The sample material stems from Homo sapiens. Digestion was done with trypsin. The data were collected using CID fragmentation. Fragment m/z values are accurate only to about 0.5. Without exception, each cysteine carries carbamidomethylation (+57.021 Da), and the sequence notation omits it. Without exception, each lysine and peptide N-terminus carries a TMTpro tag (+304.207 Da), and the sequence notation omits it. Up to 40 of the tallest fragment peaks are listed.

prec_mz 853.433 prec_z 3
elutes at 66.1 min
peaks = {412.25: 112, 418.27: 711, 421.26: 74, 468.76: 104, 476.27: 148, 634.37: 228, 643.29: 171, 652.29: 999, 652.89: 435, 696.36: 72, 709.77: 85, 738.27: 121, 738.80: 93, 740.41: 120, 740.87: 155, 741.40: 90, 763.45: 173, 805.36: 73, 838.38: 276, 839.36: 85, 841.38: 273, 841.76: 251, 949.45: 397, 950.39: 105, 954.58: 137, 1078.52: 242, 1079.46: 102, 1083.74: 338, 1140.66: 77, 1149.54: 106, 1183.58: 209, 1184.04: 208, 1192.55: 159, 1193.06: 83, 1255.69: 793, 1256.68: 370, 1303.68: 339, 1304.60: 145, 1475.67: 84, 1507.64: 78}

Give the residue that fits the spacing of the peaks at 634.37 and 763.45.
A gap of 129.08 fits glutamate (E), residue mass 129.04.

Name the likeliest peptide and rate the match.
LPPQTLEGDPGAEGEEGTTTVR
Estimated confidence: almost certain

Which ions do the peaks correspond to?
- 418.27: b1
- 421.26: b5^2
- 476.27: y4
- 634.37: y6
- 643.29: y13-18^2
- 652.29: y13^2
- 696.36: b11-18^2
- 709.77: y14^2
- 738.27: y15^2
- 740.41: b4
- 740.87: b12^2
- 763.45: y7
- 805.36: b13^2
- 841.38: b5
- 949.45: y9
- 950.39: y9 isotope
- 954.58: b6
- 1078.52: y10
- 1079.46: y10 isotope
- 1083.74: b7 or b19-18^2
- 1140.66: b8
- 1149.54: y11
- 1183.58: b21-18^2
- 1192.55: b21^2
- 1255.69: b9
- 1256.68: b9 isotope
- 1303.68: y13
- 1304.60: y13 isotope
- 1475.67: y15